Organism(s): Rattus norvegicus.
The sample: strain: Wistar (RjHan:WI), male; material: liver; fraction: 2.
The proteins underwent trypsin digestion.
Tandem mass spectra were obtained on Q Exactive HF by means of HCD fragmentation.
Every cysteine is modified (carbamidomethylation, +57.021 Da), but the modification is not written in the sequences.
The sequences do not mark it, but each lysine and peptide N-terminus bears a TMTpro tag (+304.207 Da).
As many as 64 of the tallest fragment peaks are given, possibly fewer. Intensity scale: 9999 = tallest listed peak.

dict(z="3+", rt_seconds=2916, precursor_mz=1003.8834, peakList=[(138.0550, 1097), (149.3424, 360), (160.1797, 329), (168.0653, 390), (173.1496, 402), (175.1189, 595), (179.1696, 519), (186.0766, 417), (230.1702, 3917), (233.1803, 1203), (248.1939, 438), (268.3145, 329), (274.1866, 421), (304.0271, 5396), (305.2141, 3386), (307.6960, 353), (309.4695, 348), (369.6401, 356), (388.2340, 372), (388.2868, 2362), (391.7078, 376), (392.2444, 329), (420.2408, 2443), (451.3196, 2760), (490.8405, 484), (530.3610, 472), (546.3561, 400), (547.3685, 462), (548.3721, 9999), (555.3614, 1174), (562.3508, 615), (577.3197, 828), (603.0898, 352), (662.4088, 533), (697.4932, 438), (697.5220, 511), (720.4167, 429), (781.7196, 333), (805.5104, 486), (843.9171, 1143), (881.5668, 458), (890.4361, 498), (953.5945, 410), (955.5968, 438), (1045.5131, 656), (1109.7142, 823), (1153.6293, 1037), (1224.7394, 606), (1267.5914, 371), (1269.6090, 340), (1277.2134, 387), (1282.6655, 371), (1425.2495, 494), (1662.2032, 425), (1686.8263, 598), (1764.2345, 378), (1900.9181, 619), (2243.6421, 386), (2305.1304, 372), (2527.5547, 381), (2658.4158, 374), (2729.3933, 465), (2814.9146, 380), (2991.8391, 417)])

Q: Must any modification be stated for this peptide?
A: No modifications to list.

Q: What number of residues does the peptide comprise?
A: Residue count: 16.

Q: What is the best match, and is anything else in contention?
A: DGKEDETSTDVDEKPK (prob. 99%)

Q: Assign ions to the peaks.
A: 548.3721 is y2, 305.2141 is whole tag, 451.3196 is y1, 420.2408 is b1, 555.3614 is y4^2, 843.9171 is b10^2, 1153.6293 is b5, 577.3197 is b5^2, 1109.7142 is y4, 1900.9181 is b12, 562.3508 is KE internal, 1224.7394 is y5, 1686.8263 is b10, 662.4088 is y6^2, 490.8405 is y3^2, 530.3610 is y2-18, 881.5668 is a3, 546.3561 is y4-18^2, 1282.6655 is b6, 392.2444 is a1

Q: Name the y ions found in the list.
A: y1, y2, y3, y4, y5 and y6.